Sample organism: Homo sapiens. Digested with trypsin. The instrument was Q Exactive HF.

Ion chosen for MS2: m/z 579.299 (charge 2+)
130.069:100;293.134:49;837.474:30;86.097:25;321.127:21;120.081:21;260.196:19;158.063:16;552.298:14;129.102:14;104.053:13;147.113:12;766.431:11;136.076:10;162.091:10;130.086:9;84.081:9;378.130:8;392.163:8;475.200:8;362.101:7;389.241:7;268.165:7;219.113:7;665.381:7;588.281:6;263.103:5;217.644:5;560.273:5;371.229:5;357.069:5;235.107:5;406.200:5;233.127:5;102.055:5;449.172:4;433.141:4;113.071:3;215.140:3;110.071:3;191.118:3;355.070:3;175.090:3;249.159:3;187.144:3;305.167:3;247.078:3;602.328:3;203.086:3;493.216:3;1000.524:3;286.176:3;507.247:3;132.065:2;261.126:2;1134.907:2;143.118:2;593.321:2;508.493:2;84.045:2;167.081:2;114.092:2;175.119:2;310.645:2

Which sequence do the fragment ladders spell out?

Neutral precursor mass: 1156.583 Da, from m/z 579.299 at charge 2+.

Reading the y ions from the C-terminus, with water plus a proton (19.018) as the start:
y1 147.113: +128.095 = K
y2 260.196: +113.083 = L/I
y3 389.241: +129.045 = E
y4 552.298: +163.057 = Y
y5 665.381: +113.083 = L/I
y6 766.431: +101.050 = T
y7 837.474: +71.043 = A
y8 1000.524: +163.050 = Y
Beyond the last y ion, up to the whole peptide (MH+): 157.07 = M with the terminal +26.02

b ladder from the N-terminus, baseline proton = 1.007:
b1 158.063: +157.056 = M with the terminal +26.02
b2 321.127: +163.064 = Y
b3 392.163: +71.036 = A
b4 493.216: +101.053 = T

Spectrum assigned to [Delta:H(2)C(2)]-MYATIYELK (calc. 1156.584 Da). Telling L from I takes more than these masses.

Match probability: 0.90
Ions assigned: Imm-E-H2O at 84.045; Imm-K-NH3 at 84.081; Imm-L/I at 86.097; Imm-E at 102.055; Imm-M at 104.053; y1-H2O at 129.102; a1 at 130.069; y1-NH3 at 130.086; Imm-Y at 136.076; y1 at 147.113; b1 at 158.063; int. TI-CO at 187.144; int. TI at 215.140; int. YA at 235.107; y2 at 260.196; int. ATI-H2O at 268.165; int. ATI at 286.176; a2 at 293.134; b2 at 321.127; y3-H2O at 371.229; y3 at 389.241; b3 at 392.163; int. IYE at 406.200; b4-H2O at 475.200; b4 at 493.216; int. TIYE at 507.247; y4 at 552.298; b5-H2O at 588.281; y5 at 665.381; y6 at 766.431; y7 at 837.474; y8 at 1000.524